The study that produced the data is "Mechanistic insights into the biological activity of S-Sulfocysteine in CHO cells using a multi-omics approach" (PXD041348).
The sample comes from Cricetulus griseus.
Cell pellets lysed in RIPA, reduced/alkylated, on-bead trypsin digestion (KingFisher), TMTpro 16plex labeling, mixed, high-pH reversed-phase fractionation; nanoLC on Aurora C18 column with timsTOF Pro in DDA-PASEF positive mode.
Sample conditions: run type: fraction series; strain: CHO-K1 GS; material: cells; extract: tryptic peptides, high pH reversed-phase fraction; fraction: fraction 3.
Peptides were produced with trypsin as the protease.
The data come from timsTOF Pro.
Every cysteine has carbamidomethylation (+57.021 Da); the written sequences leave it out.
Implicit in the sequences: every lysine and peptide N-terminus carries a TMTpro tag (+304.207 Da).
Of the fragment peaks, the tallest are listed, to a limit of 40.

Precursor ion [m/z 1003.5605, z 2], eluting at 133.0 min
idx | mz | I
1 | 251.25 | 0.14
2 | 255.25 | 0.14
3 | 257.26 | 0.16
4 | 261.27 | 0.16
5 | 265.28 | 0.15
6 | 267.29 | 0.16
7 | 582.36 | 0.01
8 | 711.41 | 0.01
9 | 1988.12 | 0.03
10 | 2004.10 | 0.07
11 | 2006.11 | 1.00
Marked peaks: 582.36: y2, 711.41: y3, 2006.11: precursor
Candidate: LGFATSSDVIEMK
Match confidence: 0.60
Neutral mass: 2005.106 Da